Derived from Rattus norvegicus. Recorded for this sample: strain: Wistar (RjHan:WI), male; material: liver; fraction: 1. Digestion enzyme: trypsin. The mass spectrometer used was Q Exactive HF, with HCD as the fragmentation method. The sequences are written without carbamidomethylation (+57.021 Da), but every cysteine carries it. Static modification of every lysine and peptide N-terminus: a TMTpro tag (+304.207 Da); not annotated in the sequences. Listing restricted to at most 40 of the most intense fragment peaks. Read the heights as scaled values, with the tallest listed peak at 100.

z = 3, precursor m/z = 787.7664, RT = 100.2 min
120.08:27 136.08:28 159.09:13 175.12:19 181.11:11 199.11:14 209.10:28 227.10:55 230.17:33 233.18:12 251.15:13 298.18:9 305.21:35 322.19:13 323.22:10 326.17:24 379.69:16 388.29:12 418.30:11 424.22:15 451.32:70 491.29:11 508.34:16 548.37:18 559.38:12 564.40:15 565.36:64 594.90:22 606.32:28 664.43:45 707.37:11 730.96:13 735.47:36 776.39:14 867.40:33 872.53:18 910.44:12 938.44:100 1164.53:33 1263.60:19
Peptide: WDTCAPEVILHAVGGK
Match confidence: 0.99
Alternative assignments: none in contention
Modified residues: only the fixed ones; Molecular formula: C94[13C]14H171N23[15N]4O29S; Calculated mass: 2360.2808 Da; Precursor error: -1.4 ppm; Bonds covered: 13 of 15; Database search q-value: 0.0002; From protein: 3'(2'),5'-bisphosphate nucleotidase 1 (Bpnt1, Q9Z1N4); Protein positions: 246-261; Precursor neutral mass: 2360.277 Da
Fragment annotation:
immonium W 159.09
internal HA-CO 181.11
internal PE-CO 199.11
internal HA 209.10
internal PE 227.10
internal LH 251.15
whole tag 305.21
internal LHA 322.19
internal PEV 326.17
y1+ 451.32
b1+ 491.29
y2+ 508.34
y3+ 565.36
b2+ 606.32
y4+ 664.43
b3+ 707.37
y5+ 735.47
b4+ 867.40
y6+ 872.53
a5+ 910.44
b5+ 938.44
b7+ 1164.53
b8+ 1263.60